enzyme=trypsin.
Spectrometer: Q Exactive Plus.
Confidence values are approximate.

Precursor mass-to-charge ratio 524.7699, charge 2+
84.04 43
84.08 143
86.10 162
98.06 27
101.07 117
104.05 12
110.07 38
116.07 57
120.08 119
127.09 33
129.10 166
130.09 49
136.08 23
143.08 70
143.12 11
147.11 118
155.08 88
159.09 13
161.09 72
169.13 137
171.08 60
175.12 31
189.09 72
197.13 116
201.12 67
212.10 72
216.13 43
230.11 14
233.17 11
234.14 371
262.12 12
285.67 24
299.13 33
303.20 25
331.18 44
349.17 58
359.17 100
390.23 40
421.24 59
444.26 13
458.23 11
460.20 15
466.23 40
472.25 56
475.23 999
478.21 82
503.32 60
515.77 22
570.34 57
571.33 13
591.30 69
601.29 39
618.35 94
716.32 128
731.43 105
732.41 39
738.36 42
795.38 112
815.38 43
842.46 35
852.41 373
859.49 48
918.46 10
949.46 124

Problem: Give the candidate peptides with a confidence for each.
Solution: VPGGFIEDSK (99%)

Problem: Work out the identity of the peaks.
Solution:
84.04,imm. E-H2O
84.08,imm. K-NH3
86.10,imm. L/I
120.08,imm. F
127.09,internal-PG-CO
129.10,y1-H2O
130.09,y1-NH3
147.11,y1
155.08,internal-PG
169.13,a2
197.13,b2
212.10,internal-PGG
216.13,y2-H2O
234.14,y2
262.12,internal-GGF
349.17,y3
359.17,internal-PGGF
458.23,b5
460.20,y4-H2O
466.23,y9-H2O(2+)
472.25,internal-PGGFI
475.23,y9(2+)
478.21,y4
591.30,y5
601.29,internal-PGGFIE
738.36,y6
795.38,y7
852.41,y8
949.46,y9

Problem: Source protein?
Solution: T-complex protein 1 subunit gamma (NEZAVI_LOCUS3609, A0A9P0EA35), residues 199 to 208.

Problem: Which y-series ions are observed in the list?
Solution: y1, y2, y3, y4, y5, y6, y7, y8 and y9.

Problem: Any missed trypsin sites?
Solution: No site was missed.